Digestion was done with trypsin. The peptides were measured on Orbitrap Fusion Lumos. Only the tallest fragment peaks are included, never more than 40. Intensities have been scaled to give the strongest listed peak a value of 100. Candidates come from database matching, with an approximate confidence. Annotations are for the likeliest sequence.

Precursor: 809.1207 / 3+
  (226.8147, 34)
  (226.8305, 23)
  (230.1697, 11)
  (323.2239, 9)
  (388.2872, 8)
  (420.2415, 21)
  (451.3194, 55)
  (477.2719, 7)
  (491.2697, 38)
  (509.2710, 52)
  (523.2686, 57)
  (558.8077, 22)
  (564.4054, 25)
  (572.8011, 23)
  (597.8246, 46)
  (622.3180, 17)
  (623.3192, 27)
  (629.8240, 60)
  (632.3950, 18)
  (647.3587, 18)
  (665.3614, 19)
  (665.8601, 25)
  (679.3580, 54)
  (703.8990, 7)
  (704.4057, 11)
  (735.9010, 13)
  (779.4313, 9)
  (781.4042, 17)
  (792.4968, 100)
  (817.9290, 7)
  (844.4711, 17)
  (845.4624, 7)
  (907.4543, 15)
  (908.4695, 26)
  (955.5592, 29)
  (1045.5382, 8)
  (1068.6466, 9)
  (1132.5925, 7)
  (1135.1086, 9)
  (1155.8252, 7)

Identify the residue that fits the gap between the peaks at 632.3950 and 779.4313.
Here the gap is 147.0363, a match for methionine (M) with oxidation with its residue mass of 147.0354.

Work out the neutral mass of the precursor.
2424.340 Da, the result of (m/z minus 1.00728) times 3.

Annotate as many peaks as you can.
y(4)	792.50
b(8) 2+	629.82
b(6) 2+	523.27
y(1)	451.32
b(9) 2+	679.36
y(5)	955.56
b(5)	908.47
y(2)	564.41
b(7) 2+	572.80
b(1)	420.24
b(3)	632.40
b(5)-CH4SO	844.47
b(10) 2+	735.90
y(6)	1068.65
b(4)	779.43
b(6)	1045.54

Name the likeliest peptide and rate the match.
#1 (tmtpro)-DVLM(ox)EHVNVLYPMLK(tmtpro) [0.99]